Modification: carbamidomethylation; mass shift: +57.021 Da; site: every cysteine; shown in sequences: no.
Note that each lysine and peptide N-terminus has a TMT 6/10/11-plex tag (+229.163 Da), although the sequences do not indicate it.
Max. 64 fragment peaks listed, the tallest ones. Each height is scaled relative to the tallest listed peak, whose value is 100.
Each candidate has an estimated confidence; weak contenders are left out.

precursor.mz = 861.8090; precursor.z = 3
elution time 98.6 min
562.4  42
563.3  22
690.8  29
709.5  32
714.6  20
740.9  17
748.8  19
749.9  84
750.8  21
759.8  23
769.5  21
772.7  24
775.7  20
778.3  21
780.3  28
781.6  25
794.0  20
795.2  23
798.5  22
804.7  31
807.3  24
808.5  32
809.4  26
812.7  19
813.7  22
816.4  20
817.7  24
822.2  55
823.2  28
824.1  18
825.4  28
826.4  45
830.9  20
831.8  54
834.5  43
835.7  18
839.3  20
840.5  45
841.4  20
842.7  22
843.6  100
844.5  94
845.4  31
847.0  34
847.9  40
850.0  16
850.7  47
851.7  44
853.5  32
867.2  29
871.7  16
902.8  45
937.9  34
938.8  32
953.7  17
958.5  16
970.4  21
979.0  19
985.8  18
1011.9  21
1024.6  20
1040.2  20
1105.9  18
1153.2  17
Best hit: TVLTEVLEANQAYAAAFGEK
P(correct): 90%
Could also be: nothing close
PTMs: only the fixed ones
Molecular formula: C111[13C]8H189N25[15N]2O36
Calculated monoisotopic mass: 2582.3998 Da
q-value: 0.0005
Protein match: carbonic anhydrase (Synpcc7942_B2619, Q8KUU1)
Protein positions: 2-21
Taxon: Synechococcus elongatus
Order not shown by the fragments: T1-L7, E8-Q11, E19-K20
Fragment matches:
- y3, 562.4
- y4, 709.5
- b11++, 714.6
- b12++, 749.9
- b13++, 831.8
- b14++, 867.2
- b15++, 902.8
- b16++, 937.9
- b7, 985.8
- b17++, 1011.9
- b18++, 1040.2

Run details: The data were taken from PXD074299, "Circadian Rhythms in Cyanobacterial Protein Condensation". Organism: Synechococcus elongatus PCC 7942 = FACHB-805. The study asks how the circadian clock controls glycogen metabolism in the cyanobacterium Synechococcus elongatus PCC 7942, focusing on rhythmic condensation of glycogen synthase GlgA. Cells collected at dawn and dusk were separated into insoluble pellet and soluble supernatant fractions, and their proteomes were compared by TMT-labelled quantitative proteomics. Sample conditions: strain: PCC 7942; time: dawn; extract: insoluble pellet fraction. Peptides were produced with trypsin as the protease. The instrument was Orbitrap Fusion Lumos, and the fragmentation method was CID. Low-resolution MS/MS; allow 0.5 m/z on fragment masses.